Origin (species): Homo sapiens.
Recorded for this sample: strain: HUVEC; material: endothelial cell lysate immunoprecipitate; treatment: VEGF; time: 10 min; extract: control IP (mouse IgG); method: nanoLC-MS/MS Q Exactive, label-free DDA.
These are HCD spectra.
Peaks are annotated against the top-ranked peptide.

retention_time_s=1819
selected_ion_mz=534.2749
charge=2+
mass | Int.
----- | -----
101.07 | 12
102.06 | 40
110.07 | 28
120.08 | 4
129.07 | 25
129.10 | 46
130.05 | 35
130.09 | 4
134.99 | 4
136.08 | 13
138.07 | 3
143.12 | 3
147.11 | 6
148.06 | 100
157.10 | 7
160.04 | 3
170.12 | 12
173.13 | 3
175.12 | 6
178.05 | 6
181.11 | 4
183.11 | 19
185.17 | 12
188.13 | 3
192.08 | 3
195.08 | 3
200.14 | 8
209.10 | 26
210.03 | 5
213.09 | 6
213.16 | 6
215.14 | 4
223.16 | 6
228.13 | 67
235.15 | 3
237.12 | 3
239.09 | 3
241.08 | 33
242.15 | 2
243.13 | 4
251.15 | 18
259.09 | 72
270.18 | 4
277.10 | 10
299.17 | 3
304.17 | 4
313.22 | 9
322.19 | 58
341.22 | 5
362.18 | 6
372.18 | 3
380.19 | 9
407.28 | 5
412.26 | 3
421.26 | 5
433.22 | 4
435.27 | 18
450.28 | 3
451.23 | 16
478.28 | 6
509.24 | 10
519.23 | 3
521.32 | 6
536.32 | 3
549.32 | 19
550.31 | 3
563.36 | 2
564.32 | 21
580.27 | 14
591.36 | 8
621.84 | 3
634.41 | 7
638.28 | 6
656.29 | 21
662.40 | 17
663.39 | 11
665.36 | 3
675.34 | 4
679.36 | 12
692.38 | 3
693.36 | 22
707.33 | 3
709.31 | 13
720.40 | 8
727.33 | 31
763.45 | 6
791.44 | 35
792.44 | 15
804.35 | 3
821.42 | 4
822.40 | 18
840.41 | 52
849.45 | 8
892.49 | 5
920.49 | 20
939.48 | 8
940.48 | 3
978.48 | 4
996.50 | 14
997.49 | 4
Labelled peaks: y1 +E at 148.06, y2 +E at 277.10, y4 +LE at 519.23, y5 +H at 656.29, y6 +A at 727.33, y7 +L at 840.41, y8 +V at 939.48, y9 +G at 996.50, b2 +AG at 129.07, b3 +V at 228.13, b4 +L at 341.22, b5 +A at 412.26, b6 +H at 549.32, b7 +L at 662.40, b8 +E at 791.44, b9 +E at 920.49, y1-H2O at 130.05, y2-H2O at 259.09, y5-H2O at 638.28, y6-H2O at 709.31, y7-H2O at 822.40, a2 at 101.07, a3 at 200.14, a4 at 313.22, a6 at 521.32, a7 at 634.41, a8 at 763.45, a9 at 892.49, int. GV-CO at 129.10, int. GV at 157.10, int. AH-CO at 181.11, int. VL-CO at 185.17, int. AH at 209.10, int. VL at 213.16, int. LE-CO at 215.14, int. HL-CO at 223.16, int. LE at 243.13, int. HL at 251.15, int. GVL at 270.18, int. LAH at 322.19, int. HLE-H2O at 362.18, int. LEE at 372.18, int. HLE at 380.19, int. VLAH at 421.26, int. LAHL at 435.27, int. AHLE at 451.23, int. HLEE at 509.24, imm(E) at 102.06, imm(H) at 110.07
Putative peptide: AGVLAHLEEE
Chance of being right: 99%
Lower-ranked matches: none
Modified residues: none
Molecular formula: C46H74N12O17
Precursor error: +5.4 ppm
Stretches of unproven order: none